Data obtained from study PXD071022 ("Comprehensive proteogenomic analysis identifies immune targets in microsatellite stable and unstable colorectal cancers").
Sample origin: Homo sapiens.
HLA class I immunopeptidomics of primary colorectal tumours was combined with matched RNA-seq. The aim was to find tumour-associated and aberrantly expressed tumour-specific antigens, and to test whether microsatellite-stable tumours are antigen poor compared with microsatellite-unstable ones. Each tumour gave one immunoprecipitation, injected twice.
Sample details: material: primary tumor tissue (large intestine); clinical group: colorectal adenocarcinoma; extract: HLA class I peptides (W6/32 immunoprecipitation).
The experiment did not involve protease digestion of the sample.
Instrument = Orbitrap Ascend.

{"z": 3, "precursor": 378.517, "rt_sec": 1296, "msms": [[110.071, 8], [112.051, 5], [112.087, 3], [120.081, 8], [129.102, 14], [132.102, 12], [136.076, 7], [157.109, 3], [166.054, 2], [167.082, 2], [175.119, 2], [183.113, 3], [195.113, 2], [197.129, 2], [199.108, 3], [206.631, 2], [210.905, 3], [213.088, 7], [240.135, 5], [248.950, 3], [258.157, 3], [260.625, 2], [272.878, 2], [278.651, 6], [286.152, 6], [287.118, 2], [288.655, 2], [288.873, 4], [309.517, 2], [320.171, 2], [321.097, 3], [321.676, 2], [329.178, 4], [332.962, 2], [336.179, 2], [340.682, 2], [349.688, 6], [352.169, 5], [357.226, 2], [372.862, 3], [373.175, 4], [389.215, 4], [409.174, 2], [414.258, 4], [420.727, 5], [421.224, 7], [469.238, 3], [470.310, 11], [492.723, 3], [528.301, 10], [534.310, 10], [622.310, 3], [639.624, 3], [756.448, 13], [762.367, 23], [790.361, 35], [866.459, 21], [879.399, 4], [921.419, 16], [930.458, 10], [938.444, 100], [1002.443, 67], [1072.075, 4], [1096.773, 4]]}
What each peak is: {"132.102": "y1 +L", "286.152": "b2 +RE", "278.651": "b4^2 +RN", "352.169": "b5^2 +M(+15.99)", "790.361": "b6 +S", "1002.443": "b8 +PD", "938.444": "b8-CH4SO", "492.723": "b8-H2O^2", "258.157": "a2", "414.258": "a3", "762.367": "a6", "112.087": "imm. R-NH3"}
ID: RERNM(+15.99)SPDL
Probability: 0.95
Elemental formula: C44H76N16O17S
Explained intensity: 51%
Backbone bonds with an ion: 5 of 8
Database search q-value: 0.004
From protein: Gamma-adducin (ADD3, Q9UEY8)
Taxon: Homo sapiens
Observed mass: 1132.529 Da
Order not fixed by the main ion series: R1-E2, R3-N4, P7-D8